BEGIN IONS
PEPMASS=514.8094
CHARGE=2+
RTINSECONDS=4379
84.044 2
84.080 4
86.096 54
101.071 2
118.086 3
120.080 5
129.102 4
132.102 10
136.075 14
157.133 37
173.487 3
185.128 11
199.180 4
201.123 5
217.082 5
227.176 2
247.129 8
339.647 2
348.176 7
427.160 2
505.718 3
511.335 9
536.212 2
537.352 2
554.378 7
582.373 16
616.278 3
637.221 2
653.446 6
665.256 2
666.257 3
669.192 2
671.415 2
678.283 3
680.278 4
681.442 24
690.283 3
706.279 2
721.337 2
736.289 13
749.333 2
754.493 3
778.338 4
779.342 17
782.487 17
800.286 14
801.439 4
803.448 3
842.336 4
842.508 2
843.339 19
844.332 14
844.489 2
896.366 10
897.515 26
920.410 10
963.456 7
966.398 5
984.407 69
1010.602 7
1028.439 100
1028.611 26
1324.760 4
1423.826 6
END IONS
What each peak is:
| m/z | ion |
|---|---|
| 84.044 | imm Q-NH3 |
| 86.096 | imm L/I |
| 101.071 | imm Q |
| 132.102 | y1 |
| 247.129 | y2 |
| 348.176 | y3 |
| 511.335 | b4 |
| 554.378 | a5 |
| 582.373 | b5 |
| 653.446 | a6 |
| 681.442 | b6 |
| 754.493 | a7 |
| 782.487 | b7 |
| 897.515 | b8 |
| 1028.611 | precursor |
Candidate: RLLQAVTDL, probability 0.99
Chemical formula: C45H81N13O14 | Calculated mass: 1027.6026 Da | Mass error: +1.6 ppm | Bond coverage: 5 of 8 | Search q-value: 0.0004 | From protein: Probable ATP-dependent RNA helicase DDX56 (DDX56, Q9NY93) | Location: 17-25 | Species: Homo sapiens | Order not shown by the fragments: R1-Q4

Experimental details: The sample is from Homo sapiens. Sample details: run type: fraction series; strain: SK-N-MC expressing HLA-A*02:01; material: cells; health: Ewing sarcoma; treatment: untreated; extract: HLA class I peptides (bb7.2 immunoprecipitation); fraction: 5. Undigested sample; no protease applied. Analysis was carried out on Orbitrap Fusion.